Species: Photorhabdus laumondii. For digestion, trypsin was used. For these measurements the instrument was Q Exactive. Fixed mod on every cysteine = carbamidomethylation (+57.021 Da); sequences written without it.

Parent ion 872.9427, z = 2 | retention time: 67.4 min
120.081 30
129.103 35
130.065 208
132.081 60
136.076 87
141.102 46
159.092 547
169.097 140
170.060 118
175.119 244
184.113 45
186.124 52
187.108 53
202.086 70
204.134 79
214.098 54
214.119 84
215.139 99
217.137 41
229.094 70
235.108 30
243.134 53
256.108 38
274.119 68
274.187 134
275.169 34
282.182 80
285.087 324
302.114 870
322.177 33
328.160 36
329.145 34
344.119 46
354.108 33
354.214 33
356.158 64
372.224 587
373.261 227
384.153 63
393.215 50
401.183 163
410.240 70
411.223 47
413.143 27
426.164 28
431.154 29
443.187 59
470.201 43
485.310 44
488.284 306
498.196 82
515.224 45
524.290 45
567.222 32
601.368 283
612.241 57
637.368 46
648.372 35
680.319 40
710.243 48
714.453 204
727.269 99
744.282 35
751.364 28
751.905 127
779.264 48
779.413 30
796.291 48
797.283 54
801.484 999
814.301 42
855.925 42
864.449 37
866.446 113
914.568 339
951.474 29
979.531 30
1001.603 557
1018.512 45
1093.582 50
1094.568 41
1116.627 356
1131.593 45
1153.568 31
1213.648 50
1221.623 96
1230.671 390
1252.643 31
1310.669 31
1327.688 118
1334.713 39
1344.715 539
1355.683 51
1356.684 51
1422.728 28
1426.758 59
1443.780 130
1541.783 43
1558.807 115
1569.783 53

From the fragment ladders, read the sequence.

The precursor, m/z 872.9427 with charge state 2+, has neutral mass 1743.871 Da.

The y-ion series, read from the C-terminus, with a start of 19.018 (water plus a proton):
y1 175.119: +156.101 = R
y2 274.187: +99.068 = V
y4 488.284: +214.097 = a gap that fits D + V (order open)
y5 601.368: +113.084 = L/I
y6 714.453: +113.085 = L/I
y7 801.484: +87.031 = S
y8 914.568: +113.084 = L/I
y9 1001.603: +87.035 = S
y10 1116.627: +115.024 = D
y11 1230.671: +114.044 = N
y12 1344.715: +114.044 = N
y13 1443.780: +99.065 = V
y14 1558.807: +115.027 = D
From the last y ion up to MH+: 186.07 = W

b ladder from the N-terminus, baseline proton = 1.007:
b2 302.114: +301.107 = a gap that fits D + W (order open)
b3 401.183: +99.069 = V
b4 515.224: +114.041 = N

Putting the steps together: WDVNNDSLSLL{214.097}VR. This is not a full sequence. Mass does not tell L from I, so L stands for either.

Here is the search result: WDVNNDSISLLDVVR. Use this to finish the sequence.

- DV: calculated 214.095, observed 214.097
Its calculated mass is 1743.879 Da, and the precursor gives 1743.871.

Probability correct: 0.90
Interpreted peaks:
159.092: immonium W
175.119: y1
186.124: internal-VN-CO
214.119: internal-VN
229.094: internal-NN
274.119: a2
274.187: y2
302.114: b2
328.160: internal-VNN
329.145: internal-DVN
344.119: internal-NND
401.183: b3
431.154: internal-NNDS
443.187: internal-DVNN
488.284: y4
498.196: b4-NH3
515.224: b4
601.368: y5
612.241: b5-NH3
714.453: y6
727.269: b6-NH3
801.484: y7
814.301: b7-NH3
914.568: y8
1001.603: y9
1116.627: y10
1213.648: y11-NH3
1230.671: y11
1327.688: y12-NH3
1344.715: y12
1426.758: y13-NH3
1443.780: y13
1541.783: y14-NH3
1558.807: y14
Probable co-eluting peptide: ELPALQNISMYIPAGK/2 at m/z 872.97, with y2 204.134, b2 243.134, y3 275.169, y4 372.224, b4 411.223, y5 485.310, y6 648.372, y7 779.413, y8 866.446, y9 979.531, y10 1093.582, y11 1221.623, y12 1334.713